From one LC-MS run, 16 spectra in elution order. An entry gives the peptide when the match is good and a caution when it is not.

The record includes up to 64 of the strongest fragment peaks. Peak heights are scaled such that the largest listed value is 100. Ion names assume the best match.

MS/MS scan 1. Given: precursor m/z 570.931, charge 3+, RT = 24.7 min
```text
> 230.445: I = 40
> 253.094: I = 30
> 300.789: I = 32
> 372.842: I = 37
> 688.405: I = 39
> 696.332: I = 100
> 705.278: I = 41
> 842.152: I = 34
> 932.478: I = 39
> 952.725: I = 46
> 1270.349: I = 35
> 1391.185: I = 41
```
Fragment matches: {"y13^2+": 696.332, "y6": 688.405, "y8": 932.478}
Likeliest peptide: TAM(ox)PGM(ox)SAEDSANLKR
Est. probability: 60%

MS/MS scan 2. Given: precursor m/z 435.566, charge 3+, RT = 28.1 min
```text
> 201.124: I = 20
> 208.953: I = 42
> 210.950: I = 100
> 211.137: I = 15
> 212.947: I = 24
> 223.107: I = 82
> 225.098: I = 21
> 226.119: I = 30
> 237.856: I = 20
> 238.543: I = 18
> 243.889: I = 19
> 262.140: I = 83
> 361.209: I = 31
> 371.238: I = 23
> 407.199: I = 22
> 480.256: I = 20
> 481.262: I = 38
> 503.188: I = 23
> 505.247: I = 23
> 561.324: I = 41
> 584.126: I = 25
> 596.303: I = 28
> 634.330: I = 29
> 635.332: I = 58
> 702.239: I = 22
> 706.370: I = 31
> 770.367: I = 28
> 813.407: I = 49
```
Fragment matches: {"y2": 262.140, "y7": 813.407, "y5": 561.324, "y3": 361.209, "y10^2+": 596.303, "internal-SYDH": 503.188, "b7-H2O^2+": 407.199}
Likeliest peptide: LKSYDHSLVDK
Est. probability: 99%
Mods: none | Species: Chlorobaculum tepidum

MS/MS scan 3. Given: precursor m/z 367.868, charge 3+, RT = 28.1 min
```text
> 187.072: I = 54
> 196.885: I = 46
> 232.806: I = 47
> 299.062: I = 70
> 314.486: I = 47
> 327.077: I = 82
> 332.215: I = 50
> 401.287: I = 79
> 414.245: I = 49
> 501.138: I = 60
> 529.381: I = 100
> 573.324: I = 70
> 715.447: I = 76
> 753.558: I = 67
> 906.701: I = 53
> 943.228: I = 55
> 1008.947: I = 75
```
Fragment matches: {"y4": 529.381, "y3": 401.287, "y6": 715.447, "b2": 187.072}
Likeliest peptide: ADAEADKIIR
Est. probability: 90%
Mods: none | Species: Chlorobaculum tepidum

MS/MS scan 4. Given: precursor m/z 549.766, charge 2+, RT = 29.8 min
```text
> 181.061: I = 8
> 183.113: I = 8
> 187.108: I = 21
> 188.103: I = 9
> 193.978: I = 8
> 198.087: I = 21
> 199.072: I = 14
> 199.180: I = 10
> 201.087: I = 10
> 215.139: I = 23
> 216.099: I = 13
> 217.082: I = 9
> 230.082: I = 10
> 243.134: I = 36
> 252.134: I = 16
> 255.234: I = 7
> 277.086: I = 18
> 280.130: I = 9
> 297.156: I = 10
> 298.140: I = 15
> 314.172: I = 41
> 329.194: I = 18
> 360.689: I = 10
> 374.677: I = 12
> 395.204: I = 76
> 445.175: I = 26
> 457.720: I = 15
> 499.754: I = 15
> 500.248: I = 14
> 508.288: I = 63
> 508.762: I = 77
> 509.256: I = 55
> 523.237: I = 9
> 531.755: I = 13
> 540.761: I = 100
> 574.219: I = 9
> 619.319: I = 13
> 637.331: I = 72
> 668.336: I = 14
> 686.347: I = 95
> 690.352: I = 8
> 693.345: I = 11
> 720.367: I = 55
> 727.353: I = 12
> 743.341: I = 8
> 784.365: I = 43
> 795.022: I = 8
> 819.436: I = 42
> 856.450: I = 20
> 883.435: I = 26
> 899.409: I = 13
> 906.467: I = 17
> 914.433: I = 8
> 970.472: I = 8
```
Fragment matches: {"p-H2O^2+": 540.761, "y3": 395.204, "y5": 637.331, "y4": 508.288, "y6-CH4SO": 720.367, "y6": 784.365, "y7-CH4SO": 819.436, "internal-EL": 243.134, "b4-NH3": 445.175, "y7": 883.435, "internal-EL-CO": 215.139, "internal-SV": 187.108, "b2-H2O": 198.087, "internal-M(ox)E": 277.086, "y8-CH4SO": 906.467, "b3-NH3": 298.140, "b2-NH3": 199.072, "y5-H2O": 619.319, "b2": 216.099, "b3-H2O": 297.156, "b5-NH3": 574.219, "a2": 188.103, "y8": 970.472, "b7-H2O": 743.341}
Likeliest peptide: QSVM(ox)ELGYR
Est. probability: 99%
Mods: oxidation on M4 | Species: Chlorobaculum tepidum

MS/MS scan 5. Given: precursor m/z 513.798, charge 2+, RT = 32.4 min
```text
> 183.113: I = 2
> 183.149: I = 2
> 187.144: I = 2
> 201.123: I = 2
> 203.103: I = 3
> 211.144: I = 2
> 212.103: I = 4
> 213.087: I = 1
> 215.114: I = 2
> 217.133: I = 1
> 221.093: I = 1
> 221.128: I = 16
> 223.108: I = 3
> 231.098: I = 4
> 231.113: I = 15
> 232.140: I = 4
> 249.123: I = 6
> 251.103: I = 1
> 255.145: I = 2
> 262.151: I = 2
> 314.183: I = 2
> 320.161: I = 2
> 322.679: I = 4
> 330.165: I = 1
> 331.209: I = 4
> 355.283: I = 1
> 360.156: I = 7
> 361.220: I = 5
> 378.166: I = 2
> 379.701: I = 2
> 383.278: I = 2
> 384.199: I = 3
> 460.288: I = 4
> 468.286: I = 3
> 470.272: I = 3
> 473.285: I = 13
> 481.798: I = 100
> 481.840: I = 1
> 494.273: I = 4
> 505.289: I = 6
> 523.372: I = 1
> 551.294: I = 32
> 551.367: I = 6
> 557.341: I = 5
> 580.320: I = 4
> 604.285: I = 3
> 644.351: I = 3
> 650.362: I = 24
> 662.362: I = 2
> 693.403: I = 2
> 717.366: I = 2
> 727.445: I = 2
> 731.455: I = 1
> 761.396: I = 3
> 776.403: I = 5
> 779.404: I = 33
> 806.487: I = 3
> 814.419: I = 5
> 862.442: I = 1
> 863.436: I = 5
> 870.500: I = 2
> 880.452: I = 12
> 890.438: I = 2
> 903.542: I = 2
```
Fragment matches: {"p-CH4SO^2+": 481.798, "p-NH3^2+": 505.289, "b5": 551.367, "y6-CH4SO": 580.320, "y2": 232.140, "y8-CH4SO": 806.487, "y2-NH3": 215.114, "y7-CH4SO": 693.403, "y8": 870.500, "b3": 383.278, "a3": 355.283, "a5": 523.372, "b7-CH4SO": 731.455}
Likeliest peptide: RLLPAPM(ox)GR
Est. probability: 90%
Mods: oxidation on M7 | Species: Chlorobaculum tepidum
Probable second peptide in the scan: FTEVGYVGR (2+), giving b2 249.123, y3 331.209, b3 378.166, y4 494.273, y5 551.294, y6 650.362, y7 779.404, y8 880.452

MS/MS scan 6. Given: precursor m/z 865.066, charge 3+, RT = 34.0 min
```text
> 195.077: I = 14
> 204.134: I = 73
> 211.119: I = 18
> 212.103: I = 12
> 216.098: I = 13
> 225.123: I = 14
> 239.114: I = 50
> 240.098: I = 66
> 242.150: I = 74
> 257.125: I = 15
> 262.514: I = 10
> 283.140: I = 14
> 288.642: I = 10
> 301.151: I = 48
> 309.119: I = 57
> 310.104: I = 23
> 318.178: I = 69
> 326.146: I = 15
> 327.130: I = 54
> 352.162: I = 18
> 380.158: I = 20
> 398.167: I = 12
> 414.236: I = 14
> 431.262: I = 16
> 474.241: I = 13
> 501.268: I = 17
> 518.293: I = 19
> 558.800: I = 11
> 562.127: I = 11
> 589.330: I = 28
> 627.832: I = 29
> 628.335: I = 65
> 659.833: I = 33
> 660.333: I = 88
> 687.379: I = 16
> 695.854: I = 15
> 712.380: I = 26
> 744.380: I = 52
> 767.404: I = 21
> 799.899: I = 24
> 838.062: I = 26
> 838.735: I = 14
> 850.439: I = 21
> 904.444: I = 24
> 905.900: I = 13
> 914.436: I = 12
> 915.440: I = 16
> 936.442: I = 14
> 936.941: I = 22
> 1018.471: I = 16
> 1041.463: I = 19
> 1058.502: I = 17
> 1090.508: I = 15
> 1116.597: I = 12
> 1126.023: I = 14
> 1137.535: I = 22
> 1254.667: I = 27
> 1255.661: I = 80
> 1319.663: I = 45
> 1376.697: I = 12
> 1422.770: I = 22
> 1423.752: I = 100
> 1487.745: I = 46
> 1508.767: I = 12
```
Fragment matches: {"y2": 204.134, "y3": 318.178, "b2-NH3": 240.098, "b3-NH3": 327.130, "b2-H2O": 239.114, "y3-NH3": 301.151, "y6": 589.330, "y16-CH4SO^2+": 904.444, "y16^2+ 13C": 936.941, "y5": 518.293, "y5-NH3": 501.268, "y4": 431.262, "y12-NH3^2+": 695.854, "b3-H2O": 326.146, "b2": 257.125, "y16^2+": 936.442, "y4-NH3": 414.236, "internal-SAG": 216.098, "b4-NH3": 398.167, "y10": 1116.597, "y13": 1508.767, "y10^2+": 558.800}
Likeliest peptide: QQSAGSYSEM(ox)TQYREEIASLNGK
Est. probability: 90%
Mods: oxidation on M10 | Species: Chlorobaculum tepidum

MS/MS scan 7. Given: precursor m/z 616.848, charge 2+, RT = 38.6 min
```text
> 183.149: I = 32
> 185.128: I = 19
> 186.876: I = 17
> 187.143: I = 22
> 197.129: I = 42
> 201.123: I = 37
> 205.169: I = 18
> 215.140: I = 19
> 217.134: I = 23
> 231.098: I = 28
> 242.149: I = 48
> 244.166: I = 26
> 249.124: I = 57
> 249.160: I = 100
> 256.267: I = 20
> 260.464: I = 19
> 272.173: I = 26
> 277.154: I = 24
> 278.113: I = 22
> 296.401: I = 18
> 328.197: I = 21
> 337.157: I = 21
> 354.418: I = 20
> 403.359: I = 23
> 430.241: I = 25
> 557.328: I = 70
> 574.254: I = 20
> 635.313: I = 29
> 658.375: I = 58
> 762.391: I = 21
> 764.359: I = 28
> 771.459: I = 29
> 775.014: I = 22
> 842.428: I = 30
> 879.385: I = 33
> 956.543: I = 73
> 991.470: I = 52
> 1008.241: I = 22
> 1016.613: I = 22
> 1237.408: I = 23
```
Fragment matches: {"a2": 249.160, "y9": 956.543, "y5": 557.328, "y6": 658.375, "y7": 771.459, "b2": 277.154}
Likeliest peptide: IYNALTPEALK
Est. probability: 90%
Mods: none | Species: Chlorobaculum tepidum
Probable second peptide in the scan: GLALDEPSFER (2+), giving b3 242.149, y5 635.313, y6 764.359, y7 879.385

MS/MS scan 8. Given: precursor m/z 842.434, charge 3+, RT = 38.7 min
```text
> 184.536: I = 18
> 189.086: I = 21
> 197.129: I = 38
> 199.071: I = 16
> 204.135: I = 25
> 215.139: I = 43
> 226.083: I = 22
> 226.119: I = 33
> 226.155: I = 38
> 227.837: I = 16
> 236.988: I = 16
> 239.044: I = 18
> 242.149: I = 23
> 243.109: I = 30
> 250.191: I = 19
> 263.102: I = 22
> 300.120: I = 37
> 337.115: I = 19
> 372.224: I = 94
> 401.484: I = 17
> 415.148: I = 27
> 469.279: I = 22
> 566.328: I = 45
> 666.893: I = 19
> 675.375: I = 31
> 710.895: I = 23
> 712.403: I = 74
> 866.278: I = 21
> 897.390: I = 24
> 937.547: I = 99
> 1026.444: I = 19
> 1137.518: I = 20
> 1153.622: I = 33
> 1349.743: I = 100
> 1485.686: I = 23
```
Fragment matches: {"y13": 1349.743, "y9": 937.547, "y3": 372.224, "y7": 712.403, "internal-PKPAAT": 566.328, "internal-PK": 226.155, "internal-PV": 197.129, "b3-H2O": 300.120, "y11": 1153.622, "internal-PQ": 226.119, "y13^2+": 675.375, "internal-NQ": 243.109, "b4-NH3": 415.148, "internal-QI": 242.149, "y14^2+": 710.895, "internal-FD": 263.102, "y9^2+": 469.279, "b2": 189.086}
Likeliest peptide: TSENQIGLFDAPVSEPKPAATPQK
Est. probability: 90%
Mods: none | Species: Chlorobaculum tepidum

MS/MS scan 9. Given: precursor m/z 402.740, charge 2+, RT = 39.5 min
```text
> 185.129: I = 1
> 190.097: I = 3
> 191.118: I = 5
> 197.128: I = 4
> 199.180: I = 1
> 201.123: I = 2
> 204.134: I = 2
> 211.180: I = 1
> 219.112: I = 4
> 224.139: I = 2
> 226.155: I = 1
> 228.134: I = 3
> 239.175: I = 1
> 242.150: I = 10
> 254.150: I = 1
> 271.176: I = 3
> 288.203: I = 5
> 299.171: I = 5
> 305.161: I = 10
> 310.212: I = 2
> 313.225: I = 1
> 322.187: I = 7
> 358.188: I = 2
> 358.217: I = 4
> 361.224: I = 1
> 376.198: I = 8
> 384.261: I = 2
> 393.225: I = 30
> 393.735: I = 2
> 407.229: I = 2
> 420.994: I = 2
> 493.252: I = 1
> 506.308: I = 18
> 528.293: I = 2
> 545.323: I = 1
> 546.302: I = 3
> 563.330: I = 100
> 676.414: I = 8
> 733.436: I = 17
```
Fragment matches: {"y5": 563.330, "y3": 393.225, "y4": 506.308, "y7": 733.436, "y2-NH3": 305.161, "b3": 242.150, "y6": 676.414, "y3-NH3": 376.198, "y2": 322.187, "b4": 299.171, "internal-AF-CO": 191.118, "internal-AF": 219.112, "internal-GLG": 228.134, "a4": 271.176, "y5-NH3": 546.302, "p-H2O^2+": 393.735, "b3-H2O": 224.139, "internal-IA": 185.129}
Likeliest peptide: AGLGIAFR
Est. probability: 99%
Mods: none | Species: Chlorobaculum tepidum

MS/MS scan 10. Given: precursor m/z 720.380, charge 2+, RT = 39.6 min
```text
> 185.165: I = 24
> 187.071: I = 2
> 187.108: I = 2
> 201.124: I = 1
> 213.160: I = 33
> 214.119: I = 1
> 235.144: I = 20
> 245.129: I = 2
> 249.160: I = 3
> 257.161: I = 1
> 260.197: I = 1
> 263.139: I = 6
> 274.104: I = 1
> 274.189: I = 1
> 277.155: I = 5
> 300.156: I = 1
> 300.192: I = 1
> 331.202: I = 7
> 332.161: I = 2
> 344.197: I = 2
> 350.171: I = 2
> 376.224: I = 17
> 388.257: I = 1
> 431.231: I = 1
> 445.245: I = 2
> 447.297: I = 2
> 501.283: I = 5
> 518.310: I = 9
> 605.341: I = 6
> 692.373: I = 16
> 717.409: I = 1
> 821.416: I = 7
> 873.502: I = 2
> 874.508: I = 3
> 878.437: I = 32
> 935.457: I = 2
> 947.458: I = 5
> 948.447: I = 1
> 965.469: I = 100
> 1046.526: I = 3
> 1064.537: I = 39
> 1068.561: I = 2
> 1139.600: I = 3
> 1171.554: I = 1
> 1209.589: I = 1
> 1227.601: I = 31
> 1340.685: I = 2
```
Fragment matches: {"y9": 965.469, "y10": 1064.537, "b2": 213.160, "y8": 878.437, "y11": 1227.601, "a2": 185.165, "internal-YV-CO": 235.144, "b3": 376.224, "y6": 692.373, "y4": 518.310, "y7": 821.416, "y5": 605.341, "internal-YV": 263.139, "y4-NH3": 501.283, "internal-LY": 277.155, "y9-H2O": 947.458, "internal-LY-CO": 249.160, "y10-H2O": 1046.526, "internal-YVS": 350.171, "internal-PF": 245.129, "y12": 1340.685, "internal-SPF": 332.161, "internal-GE": 187.071, "internal-VS": 187.108, "internal-PFV": 344.197, "internal-SGE": 274.104, "y9-NH3": 948.447, "y11-H2O": 1209.589, "y2": 274.189, "internal-SPFV": 431.231, "y2-NH3": 257.161}
Likeliest peptide: VLYVSGESSPFVR
Est. probability: 99%
Mods: none | Species: Chlorobaculum tepidum

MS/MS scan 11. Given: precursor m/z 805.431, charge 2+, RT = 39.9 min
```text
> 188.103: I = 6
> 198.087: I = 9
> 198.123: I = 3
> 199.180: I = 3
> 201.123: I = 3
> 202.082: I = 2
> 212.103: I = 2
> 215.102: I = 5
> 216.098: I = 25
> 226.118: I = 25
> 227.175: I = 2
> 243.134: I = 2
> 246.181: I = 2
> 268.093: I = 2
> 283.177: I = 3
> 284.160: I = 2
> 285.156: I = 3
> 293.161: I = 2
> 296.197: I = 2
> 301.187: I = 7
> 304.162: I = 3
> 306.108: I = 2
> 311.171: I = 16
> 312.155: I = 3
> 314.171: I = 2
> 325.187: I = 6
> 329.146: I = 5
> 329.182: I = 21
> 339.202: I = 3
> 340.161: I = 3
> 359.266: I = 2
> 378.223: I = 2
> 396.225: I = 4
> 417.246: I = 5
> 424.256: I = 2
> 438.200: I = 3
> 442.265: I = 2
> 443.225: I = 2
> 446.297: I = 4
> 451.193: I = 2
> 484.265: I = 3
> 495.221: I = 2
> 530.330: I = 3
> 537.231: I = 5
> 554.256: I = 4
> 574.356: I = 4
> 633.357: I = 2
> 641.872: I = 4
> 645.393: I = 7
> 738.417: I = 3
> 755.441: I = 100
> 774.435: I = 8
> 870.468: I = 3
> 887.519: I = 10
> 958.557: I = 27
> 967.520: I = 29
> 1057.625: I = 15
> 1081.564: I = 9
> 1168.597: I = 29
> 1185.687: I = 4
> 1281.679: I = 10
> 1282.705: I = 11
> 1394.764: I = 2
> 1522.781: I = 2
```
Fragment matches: {"y6": 755.441, "y8": 967.520, "y10": 1168.597, "b2": 216.098, "internal-PQ": 226.118, "b3": 329.182, "b3-H2O": 311.171, "y11": 1281.679, "b2-H2O": 198.087, "y9": 1081.564, "a3": 301.187, "a2": 188.103, "y3": 417.246, "internal-PQI": 339.202, "internal-PQ-CO": 198.123, "internal-LI-CO": 199.180, "y8^2+": 484.265, "y7": 870.468, "internal-IS": 201.123, "y2": 304.162, "internal-PDPQ": 438.200, "y6-NH3": 738.417, "b3-NH3": 312.155, "y4": 530.330, "b4": 442.265, "internal-LI": 227.175, "internal-NP": 212.103, "y12": 1394.764, "internal-SN": 202.082, "b4-H2O": 424.256, "internal-LE": 243.134}
Likeliest peptide: NTLISNPDPQILER
Est. probability: 99%
Mods: none | Species: Chlorobaculum tepidum

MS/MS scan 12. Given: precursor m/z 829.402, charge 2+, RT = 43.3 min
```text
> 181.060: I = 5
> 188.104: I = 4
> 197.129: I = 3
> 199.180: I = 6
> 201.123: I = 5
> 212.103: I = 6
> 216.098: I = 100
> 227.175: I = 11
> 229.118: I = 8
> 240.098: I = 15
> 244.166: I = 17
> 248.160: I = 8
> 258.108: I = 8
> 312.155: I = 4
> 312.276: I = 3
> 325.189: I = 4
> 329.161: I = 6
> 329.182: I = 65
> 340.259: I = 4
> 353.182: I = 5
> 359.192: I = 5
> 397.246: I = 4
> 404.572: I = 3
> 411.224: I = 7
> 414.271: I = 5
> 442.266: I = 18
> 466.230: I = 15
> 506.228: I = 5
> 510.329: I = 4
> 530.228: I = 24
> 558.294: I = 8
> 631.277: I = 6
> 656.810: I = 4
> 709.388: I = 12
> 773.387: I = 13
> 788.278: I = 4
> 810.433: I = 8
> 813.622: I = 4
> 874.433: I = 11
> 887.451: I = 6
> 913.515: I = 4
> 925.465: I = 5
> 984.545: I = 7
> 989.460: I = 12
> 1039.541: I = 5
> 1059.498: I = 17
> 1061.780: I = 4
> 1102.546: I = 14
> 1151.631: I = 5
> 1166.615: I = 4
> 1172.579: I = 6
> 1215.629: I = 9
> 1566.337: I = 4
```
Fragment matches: {"y9": 1059.498, "b2-H2O": 240.098, "b2": 258.108, "y2": 248.160, "y4": 558.294, "y3": 411.224, "y10": 1172.579, "y7": 887.451, "b3-H2O": 353.182}
Likeliest peptide: EQLDLGDSELFYTK
Est. probability: 90%
Mods: none | Species: Chlorobaculum tepidum
Probable second peptide in the scan: SQIIILDTPGIM(ox)DPK (2+), giving b2 216.098, y2 244.166, b3 329.182, y3 359.192, b4 442.266, y4 506.228, y7 773.387, y8 874.433, y9 989.460, y10 1102.546, y11 1215.629

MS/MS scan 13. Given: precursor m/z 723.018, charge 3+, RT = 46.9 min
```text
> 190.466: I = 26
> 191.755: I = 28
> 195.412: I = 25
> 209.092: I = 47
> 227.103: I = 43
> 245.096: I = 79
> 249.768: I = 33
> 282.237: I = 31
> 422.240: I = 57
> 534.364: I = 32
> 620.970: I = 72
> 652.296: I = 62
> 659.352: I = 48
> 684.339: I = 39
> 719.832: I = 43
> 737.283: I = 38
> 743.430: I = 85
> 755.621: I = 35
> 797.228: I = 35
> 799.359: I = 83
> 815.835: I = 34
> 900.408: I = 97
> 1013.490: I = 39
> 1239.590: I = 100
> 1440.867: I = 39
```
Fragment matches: {"y10": 1239.590, "y7": 900.408, "y6": 799.359, "internal-PM(ox)": 245.096, "y5": 652.296, "y3": 422.240, "b2": 209.092, "internal-PE": 227.103, "y11^2+": 684.339, "y8": 1013.490}
Likeliest peptide: (pyro)-QPVPM(ox)TFKPEITFDDFQK
Est. probability: 90%
Mods: cyclisation to pyroglutamate on the N-terminus and oxidation on M5 | Species: Chlorobaculum tepidum

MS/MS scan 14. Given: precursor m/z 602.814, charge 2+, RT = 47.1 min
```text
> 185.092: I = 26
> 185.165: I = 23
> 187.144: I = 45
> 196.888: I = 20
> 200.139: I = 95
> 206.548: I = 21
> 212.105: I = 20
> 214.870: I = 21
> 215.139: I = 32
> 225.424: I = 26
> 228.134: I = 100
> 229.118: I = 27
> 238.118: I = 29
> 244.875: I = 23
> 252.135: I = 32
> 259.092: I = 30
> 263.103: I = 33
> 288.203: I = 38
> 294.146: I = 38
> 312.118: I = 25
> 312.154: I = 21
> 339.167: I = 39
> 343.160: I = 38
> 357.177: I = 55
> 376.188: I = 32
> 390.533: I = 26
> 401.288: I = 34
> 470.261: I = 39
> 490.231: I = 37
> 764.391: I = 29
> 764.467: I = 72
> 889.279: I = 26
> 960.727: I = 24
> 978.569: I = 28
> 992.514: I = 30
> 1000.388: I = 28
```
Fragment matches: {"y6": 764.467, "y2": 288.203, "y3": 401.288, "b3": 312.118}
Likeliest peptide: (pyro)-QAEEYSLLLR
Est. probability: 90%
Mods: cyclisation to pyroglutamate on the N-terminus | Species: Chlorobaculum tepidum

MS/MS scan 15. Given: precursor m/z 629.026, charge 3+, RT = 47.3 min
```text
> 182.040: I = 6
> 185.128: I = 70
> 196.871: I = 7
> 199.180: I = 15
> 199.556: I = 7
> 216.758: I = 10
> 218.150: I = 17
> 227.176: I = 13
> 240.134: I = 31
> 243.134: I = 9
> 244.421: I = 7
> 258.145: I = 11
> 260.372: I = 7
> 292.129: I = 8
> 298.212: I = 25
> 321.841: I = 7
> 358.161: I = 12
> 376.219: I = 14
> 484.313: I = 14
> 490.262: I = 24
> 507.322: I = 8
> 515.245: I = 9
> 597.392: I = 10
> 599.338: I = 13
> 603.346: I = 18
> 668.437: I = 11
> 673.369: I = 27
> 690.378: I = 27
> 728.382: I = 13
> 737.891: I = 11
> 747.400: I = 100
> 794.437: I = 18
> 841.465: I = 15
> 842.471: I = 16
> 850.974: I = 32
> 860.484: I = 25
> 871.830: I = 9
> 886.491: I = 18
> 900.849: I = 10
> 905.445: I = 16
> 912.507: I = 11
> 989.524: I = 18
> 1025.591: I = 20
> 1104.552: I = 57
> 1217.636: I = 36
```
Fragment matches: {"y8": 747.400, "b2": 185.128, "y11": 1104.552, "y12": 1217.636, "y16^2+": 850.974, "internal-EK-H2O": 240.134, "y7": 690.378, "y13^2+": 673.369, "y9": 860.484, "b3": 298.212, "y5": 490.262, "b9": 1025.591, "y10": 989.524, "y15^2+": 794.437, "y17^2+": 886.491, "y6": 603.346, "y2": 218.150, "y9-H2O": 842.471, "internal-LL-CO": 199.180, "y4": 376.219, "internal-LLEK": 484.313, "internal-LL": 227.176, "internal-IDE": 358.161, "b6": 668.437, "internal-EK": 258.145, "y14^2+": 737.891, "internal-LE": 243.134}
Likeliest peptide: IALLEKIDELGSINSAAK
Est. probability: 99%
Mods: none | Species: Chlorobaculum tepidum

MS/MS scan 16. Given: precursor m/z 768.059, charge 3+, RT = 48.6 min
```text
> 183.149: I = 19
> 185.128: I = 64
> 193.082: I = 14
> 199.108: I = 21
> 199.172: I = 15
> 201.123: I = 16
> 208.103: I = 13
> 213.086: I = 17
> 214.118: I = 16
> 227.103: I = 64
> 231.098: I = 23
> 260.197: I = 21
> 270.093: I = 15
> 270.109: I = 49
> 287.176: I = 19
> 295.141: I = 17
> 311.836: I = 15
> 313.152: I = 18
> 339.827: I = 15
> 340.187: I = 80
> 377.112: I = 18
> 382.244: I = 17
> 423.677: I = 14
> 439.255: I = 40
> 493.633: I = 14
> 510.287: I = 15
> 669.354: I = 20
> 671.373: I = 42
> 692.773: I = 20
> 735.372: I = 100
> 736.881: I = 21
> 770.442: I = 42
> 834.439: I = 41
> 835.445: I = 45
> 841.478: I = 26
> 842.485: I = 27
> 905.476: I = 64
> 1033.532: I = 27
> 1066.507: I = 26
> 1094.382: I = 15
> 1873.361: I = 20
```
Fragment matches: {"y6": 735.372, "internal-PEL": 340.187, "b2": 185.128, "y8": 905.476, "internal-GPD": 270.109, "b7": 770.442, "b6": 671.373, "y7": 834.439, "internal-PELV": 439.255, "y10": 1033.532, "y8-CH4SO 13C": 842.485, "y8-CH4SO": 841.478, "y2": 260.197, "internal-NM(ox)D": 377.112}
Likeliest peptide: ALFPELVTEGPDGAAVNM(ox)DVLK
Est. probability: 90%
Mods: oxidation on M18 | Species: Chlorobaculum tepidum

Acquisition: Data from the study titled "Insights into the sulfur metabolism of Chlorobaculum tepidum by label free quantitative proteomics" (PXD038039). Sample origin: Chlorobaculum tepidum TLS. Recorded for this sample: material: extracellular sulfur globules; time: 40 hours post incubation. Digestion was done with trypsin. Fragmentation mode: HCD.